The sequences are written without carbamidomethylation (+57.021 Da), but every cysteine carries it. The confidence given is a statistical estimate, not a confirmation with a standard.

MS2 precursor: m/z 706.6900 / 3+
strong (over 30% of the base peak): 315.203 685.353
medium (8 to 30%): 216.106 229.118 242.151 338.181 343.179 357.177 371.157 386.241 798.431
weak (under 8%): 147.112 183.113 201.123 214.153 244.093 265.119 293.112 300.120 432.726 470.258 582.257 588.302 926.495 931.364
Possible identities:
1) LQDLVETTYEQLPSDAPAK	confident
Mods: none; Elemental formula: C93H148N22O34; Theoretical neutral mass: 2117.0528 Da; Error: -2.2 ppm; Matched intensity: 87%; Bond coverage: 10 of 18; Order not fixed by the main ion series: L1-Q2, V5-E10, S14-D15, P17-A18
Assigned peaks: {"y_1": 147.112, "y_2-NH3": 201.123, "a_2": 214.153, "DL internal": 229.118, "b_2": 242.151, "QD internal": 244.093, "TY internal": 265.119, "YE internal": 293.112, "PSD internal": 300.120, "y_3": 315.203, "y_7^2": 343.179, "b_3": 357.177, "PSDA internal": 371.157, "y_4": 386.241, "b_4": 470.258, "y_6": 588.302, "y_7": 685.353, "y_8": 798.431, "y_9": 926.495}

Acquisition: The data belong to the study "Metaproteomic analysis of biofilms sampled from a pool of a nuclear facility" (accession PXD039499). Recorded for this sample: organism: biofilm bacterial community (Sphingomonas, Caulobacter, Acidovorax); material: biofilm scraped from pool wall; setting: storage pool for radioactive materials in a nuclear facility. The peptides result from digestion with trypsin. The instrument was Q Exactive HF.